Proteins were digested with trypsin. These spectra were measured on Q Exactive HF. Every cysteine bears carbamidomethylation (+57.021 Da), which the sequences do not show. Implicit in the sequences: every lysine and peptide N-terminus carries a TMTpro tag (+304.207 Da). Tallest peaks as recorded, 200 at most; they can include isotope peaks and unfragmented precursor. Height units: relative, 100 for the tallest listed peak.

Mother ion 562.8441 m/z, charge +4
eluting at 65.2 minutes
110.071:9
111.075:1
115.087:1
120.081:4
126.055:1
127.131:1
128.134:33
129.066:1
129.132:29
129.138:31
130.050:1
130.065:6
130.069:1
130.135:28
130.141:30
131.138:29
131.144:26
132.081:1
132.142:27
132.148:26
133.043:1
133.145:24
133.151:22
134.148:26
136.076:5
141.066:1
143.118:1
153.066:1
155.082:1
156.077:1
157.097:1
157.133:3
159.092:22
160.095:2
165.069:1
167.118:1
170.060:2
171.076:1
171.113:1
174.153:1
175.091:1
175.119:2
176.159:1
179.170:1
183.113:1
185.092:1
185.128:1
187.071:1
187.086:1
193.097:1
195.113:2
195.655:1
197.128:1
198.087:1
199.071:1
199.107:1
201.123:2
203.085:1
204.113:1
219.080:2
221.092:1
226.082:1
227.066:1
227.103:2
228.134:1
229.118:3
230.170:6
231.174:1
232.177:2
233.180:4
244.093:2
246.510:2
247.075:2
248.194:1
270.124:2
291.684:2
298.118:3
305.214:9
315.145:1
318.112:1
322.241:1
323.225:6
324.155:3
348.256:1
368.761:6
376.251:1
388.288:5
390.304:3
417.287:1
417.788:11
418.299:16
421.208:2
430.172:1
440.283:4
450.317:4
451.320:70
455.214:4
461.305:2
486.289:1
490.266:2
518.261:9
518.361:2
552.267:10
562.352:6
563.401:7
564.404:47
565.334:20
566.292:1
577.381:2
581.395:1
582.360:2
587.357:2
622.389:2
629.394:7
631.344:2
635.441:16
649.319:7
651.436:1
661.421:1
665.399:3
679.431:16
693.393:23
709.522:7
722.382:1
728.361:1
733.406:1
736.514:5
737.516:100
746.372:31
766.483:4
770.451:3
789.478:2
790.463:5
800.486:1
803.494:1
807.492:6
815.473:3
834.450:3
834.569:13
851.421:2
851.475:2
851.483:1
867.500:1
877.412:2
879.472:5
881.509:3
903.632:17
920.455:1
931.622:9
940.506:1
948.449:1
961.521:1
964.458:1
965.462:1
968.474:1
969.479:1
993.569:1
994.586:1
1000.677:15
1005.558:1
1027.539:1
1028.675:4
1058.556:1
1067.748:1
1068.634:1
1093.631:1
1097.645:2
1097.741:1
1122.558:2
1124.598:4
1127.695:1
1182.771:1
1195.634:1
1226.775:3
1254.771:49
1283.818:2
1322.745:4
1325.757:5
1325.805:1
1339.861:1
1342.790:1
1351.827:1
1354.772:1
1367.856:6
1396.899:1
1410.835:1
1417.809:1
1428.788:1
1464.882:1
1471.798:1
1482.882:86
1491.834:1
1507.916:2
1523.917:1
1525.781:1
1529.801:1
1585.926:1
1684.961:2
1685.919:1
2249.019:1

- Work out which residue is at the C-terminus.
  The residue is lysine (K).

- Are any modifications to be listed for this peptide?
  Modifications to report: none.

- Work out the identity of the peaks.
  451.320 y1, 635.441 y3, 766.483 y4, 881.509 y5, 994.586 y6, 737.516 b1, 834.569 b2, 417.788 b2 2+, 931.622 b3, 1028.675 b4, 1254.771 b6, 1367.856 b7, 1482.882 b8, 1684.961 b10, 1464.882 b8-H2O, 709.522 a1, 903.632 a3, 1000.677 a4, 1226.775 a6, 1339.861 a7, 157.133 int(AI-CO), 167.118 int(PP-CO), 175.091 int(MA-CO), 185.128 int(AI), 195.113 int(PP), 199.107 int(PE-CO), 201.123 int(LD-CO), 203.085 int(MA), 219.080 int(DM-CO), 227.103 int(PE), 229.118 int(LD), 247.075 int(DM), 318.112 int(DMA), 324.155 int(PPE), 421.208 int(PPPE), 455.214 int(PELD), 518.261 int(PPPPE), 552.267 int(PPELD), 631.344 int(PPPPEL), 649.319 int(PPPELD), 305.214 cleaved tag, 127.131 reporter ion, 128.134 reporter ion, 129.132 reporter ion, 129.138 reporter ion, 130.135 reporter ion, 130.141 reporter ion, 131.138 reporter ion, 131.144 reporter ion, 132.142 reporter ion, 132.148 reporter ion, 133.145 reporter ion, 133.151 reporter ion, 134.148 reporter ion

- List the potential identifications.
  KPPPPELDMAIK
Posterior probability: 99%
Likely interfering peptide: IM[Oxidation]QWQDIK (3+), giving 564.404 y2, 565.334 b2, 679.431 y3, 693.393 b3, 807.492 y4, 879.472 b4, 993.569 y5, 1122.558 b6